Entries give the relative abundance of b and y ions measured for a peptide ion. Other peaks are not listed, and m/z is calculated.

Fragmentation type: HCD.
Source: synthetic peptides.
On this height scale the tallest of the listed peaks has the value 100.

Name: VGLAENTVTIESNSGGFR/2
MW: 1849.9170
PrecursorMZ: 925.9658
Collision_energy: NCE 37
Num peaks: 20
157.0972 6 b2
175.1190 15 y1
270.1812 24 b3
322.1874 3 y2
341.2183 6 b4
379.2088 2 y3
436.2303 8 y4
470.2609 3 b5
523.2623 9 y5
637.3052 8 y6
724.3373 41 y7
853.3799 43 y8
966.4639 29 y9
1067.5116 100 y10
1166.5801 45 y11
1267.6277 26 y12
1381.6707 33 y13
1510.7133 15 y14
1581.7504 7 y15
1751.8558 2 y17

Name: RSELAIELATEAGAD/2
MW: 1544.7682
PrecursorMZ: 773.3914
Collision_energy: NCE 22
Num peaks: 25
134.0448 7 y1
205.0819 12 y2
262.1034 15 y3
333.1405 32 y4
456.7611 6 b8²⁺
462.1831 12 y5
486.2671 8 b4
492.2797 14 b9²⁺
542.8035 16 b10²⁺
557.3042 8 b5
563.2308 21 y6
607.3248 27 b11²⁺
642.8433 61 b12²⁺
670.3882 33 b6
671.3541 100 b13²⁺
706.8726 45 b14²⁺
747.3519 8 y8
799.4308 21 b7
876.3945 13 y9
912.5149 31 b8
983.5520 40 b9
1084.5997 22 b10
1213.6423 31 b11
1284.6794 18 b12
1341.7009 6 b13

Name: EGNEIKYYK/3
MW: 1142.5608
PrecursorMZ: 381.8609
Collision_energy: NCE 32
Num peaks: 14
147.1128 88 y1
237.1234 3 y3²⁺
301.1143 13 b3
301.1708 18 y4²⁺
310.1761 89 y2
357.7129 12 y5²⁺
422.2342 4 y6²⁺
473.2395 100 y3
479.2556 4 y7²⁺
507.7664 6 y8²⁺
601.3344 58 y4
671.3359 1 b6
714.4185 14 y5
843.4611 9 y6

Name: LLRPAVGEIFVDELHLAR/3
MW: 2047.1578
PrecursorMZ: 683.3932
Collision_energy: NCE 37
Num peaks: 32
175.1190 12 y1
227.1754 2 b2
246.1561 9 y2
248.6532 9 y4²⁺
305.1952 2 y5²⁺
354.2318 3 b7²⁺
359.2401 14 y3
369.7165 2 y6²⁺
383.2765 9 b3
418.7531 8 b8²⁺
427.2299 5 y7²⁺
475.2951 3 b9²⁺
476.7642 5 y8²⁺
496.2990 27 y4
548.8293 2 b10²⁺
550.2984 2 y9²⁺
551.3664 5 b5
609.3831 20 y5
650.4348 8 b6
707.4563 16 b7
720.3983 5 b13²⁺
738.4257 27 y6
836.4988 100 b8
853.4526 58 y7
949.5829 36 b9
952.5211 36 y8
1096.6514 14 b10
1099.5895 25 y9
1212.6736 2 y10
1310.7467 4 b12
1439.7893 3 b13
1552.8734 1 b14

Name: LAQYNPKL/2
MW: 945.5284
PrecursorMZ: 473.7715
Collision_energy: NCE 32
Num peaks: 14
132.1019 7 y1
185.1284 34 b2
260.1969 18 y2
313.1870 10 b3
357.2496 100 y3
381.7109 2 y6²⁺
417.2294 2 y7²⁺
471.2926 23 y4
476.2504 1 b4
590.2933 1 b5
634.3559 29 y5
762.4145 31 y6
815.4410 1 b7
833.4516 52 y7

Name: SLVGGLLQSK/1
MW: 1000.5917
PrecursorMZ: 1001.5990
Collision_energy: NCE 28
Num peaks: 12
234.1448 14 y2
362.2034 70 y3
414.2347 15 b5
475.2875 77 y4
527.3188 55 b6
588.3715 14 y5
640.4028 31 b7
645.3930 34 y6
702.4145 100 y7
768.4614 27 b8
801.4828 59 y8
855.4935 16 b9

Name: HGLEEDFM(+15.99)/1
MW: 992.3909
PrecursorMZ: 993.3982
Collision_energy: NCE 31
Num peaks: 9
166.0532 20 y1
195.0876 61 b2
308.1717 53 b3
313.1216 20 y2
428.1486 7 y3
437.2143 77 b4
566.2569 54 b5
681.2839 100 b6
828.3522 58 b7

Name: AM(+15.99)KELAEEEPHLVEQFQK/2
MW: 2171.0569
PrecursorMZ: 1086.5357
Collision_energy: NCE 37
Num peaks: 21
147.1128 15 y1
219.0798 51 b2
275.1714 28 y2
347.1747 18 b3
422.2398 48 y3
476.2173 55 b4
550.2984 34 y4
589.3014 21 b5
641.2926 10 b11²⁺
660.3385 9 b6
679.3409 61 y5
778.4094 59 y6
789.3811 14 b7
891.4935 38 y7
918.4237 11 b8
1028.5524 12 y8
1125.6051 100 y9
1383.6903 19 y11
1512.7329 21 y12
1583.7700 24 y13
1696.8541 19 y14

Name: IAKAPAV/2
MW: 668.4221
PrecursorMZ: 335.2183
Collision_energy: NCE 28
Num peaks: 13
118.0863 34 y1
185.1284 10 b2
189.1234 9 y2
241.1603 13 b5²⁺
276.6788 3 b6²⁺
286.1761 100 y3
313.2234 4 b3
357.2133 34 y4
384.2605 22 b4
481.3133 9 b5
485.3082 31 y5
552.3504 22 b6
556.3453 81 y6

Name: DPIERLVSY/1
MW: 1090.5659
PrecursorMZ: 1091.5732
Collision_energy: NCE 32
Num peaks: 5
326.1711 2 b3
455.2137 1 b4
611.3148 2 b5
637.3668 5 y5
976.5462 100 y8

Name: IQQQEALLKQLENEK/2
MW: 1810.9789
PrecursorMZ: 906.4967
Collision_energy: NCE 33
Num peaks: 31
147.1128 19 y1
242.1499 100 b2
276.1554 17 y2
370.2085 32 b3
390.1983 49 y3
498.2671 10 b4
519.2409 32 y4
593.3455 7 y10²⁺
627.3097 14 b5
632.3250 37 y5
657.8668 5 y11²⁺
698.3468 25 b6
721.8961 10 y12²⁺
760.3835 51 y6
785.9254 32 y13²⁺
811.4308 24 b7
833.4440 8 b14²⁺
849.9547 22 y14²⁺
888.4785 80 y7
924.5149 10 b8
1001.5626 73 y8
1052.6099 8 b9
1114.6466 46 y9
1180.6685 15 b10
1185.6837 68 y10
1293.7526 7 b11
1314.7263 47 y11
1422.7952 5 b12
1442.7849 32 y12
1536.8380 8 b13
1570.8435 27 y13